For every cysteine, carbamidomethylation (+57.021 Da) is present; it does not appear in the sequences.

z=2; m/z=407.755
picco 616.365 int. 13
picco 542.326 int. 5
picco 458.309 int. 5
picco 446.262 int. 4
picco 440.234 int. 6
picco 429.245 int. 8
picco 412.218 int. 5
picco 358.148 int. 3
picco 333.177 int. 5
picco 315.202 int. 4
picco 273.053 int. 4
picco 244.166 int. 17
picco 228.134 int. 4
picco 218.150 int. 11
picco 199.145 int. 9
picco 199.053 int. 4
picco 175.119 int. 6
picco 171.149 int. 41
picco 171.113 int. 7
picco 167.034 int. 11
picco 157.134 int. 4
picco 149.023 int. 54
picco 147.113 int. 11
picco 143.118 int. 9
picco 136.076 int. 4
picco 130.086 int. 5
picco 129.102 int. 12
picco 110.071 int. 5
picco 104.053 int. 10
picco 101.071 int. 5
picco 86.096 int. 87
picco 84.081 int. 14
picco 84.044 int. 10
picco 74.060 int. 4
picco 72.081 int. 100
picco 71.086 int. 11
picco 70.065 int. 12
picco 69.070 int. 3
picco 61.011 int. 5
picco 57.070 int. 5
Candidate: VVGIIDAK - 99%
Mods: none
Elemental formula: C37H67N9O11
Calculated monoisotopic mass: 813.4960 Da
Protein match: Septum site-determining protein MinD (minD, O25098)
Position in protein: 155-162
Organism: Helicobacter pylori
Fragment ions:
y1	147.113
y2	218.150
y3	333.177
y4	446.262
y6	616.365
b2	199.145
y1-H2O	129.102
y1-NH3	130.086
a2	171.149
int(GI-CO)	143.118
int(GI)	171.113
immonium V	72.081
immonium K-NH3	84.081
immonium L/I	86.096

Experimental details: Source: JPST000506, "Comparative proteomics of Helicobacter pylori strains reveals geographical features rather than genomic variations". Experimental condition: organism: Helicobacter pylori. Digestion protease: trypsin.